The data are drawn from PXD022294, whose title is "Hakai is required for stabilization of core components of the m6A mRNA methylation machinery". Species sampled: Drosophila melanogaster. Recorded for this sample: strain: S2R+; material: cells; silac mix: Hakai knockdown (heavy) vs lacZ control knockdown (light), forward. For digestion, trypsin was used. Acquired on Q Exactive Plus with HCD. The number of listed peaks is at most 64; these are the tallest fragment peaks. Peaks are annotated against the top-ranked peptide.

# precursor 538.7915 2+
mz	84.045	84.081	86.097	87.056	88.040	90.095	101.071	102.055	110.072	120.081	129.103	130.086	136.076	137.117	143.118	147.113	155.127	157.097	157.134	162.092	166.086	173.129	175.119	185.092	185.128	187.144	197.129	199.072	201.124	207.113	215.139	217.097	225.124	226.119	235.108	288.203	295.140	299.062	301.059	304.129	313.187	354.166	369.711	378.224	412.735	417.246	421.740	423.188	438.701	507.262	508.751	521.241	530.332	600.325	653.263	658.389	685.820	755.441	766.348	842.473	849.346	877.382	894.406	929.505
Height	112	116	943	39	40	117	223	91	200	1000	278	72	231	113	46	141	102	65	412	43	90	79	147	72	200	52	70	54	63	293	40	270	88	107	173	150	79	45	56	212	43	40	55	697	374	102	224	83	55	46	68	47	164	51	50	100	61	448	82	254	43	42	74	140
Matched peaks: 175.119 = y1, 288.203 = y2, 417.246 = y3, 530.332 = y4, 658.389 = y5, 755.441 = y6, 378.224 = y6++, 842.473 = y7, 421.740 = y7++, 929.505 = y8, 235.108 = b2, 369.711 = y6-NH3++, 412.735 = y7-H2O++, 217.097 = b2-H2O, 304.129 = b3-H2O, 207.113 = a2, 157.097 = SP-CO internal, 185.092 = SP internal, 226.119 = PQ internal, 84.045 = imm(E-H2O), 86.097 = imm(L/I), 101.071 = imm(Q), 102.055 = imm(E), 120.081 = imm(F)
Top hit: FSSPQIEIR 0.99
Elemental formula: C48H77N13O15
Monoisotopic mass: 1075.5662 Da
Mass error: +2.1 ppm
Matched intensity: 64%
Cleavages seen: 8 of 8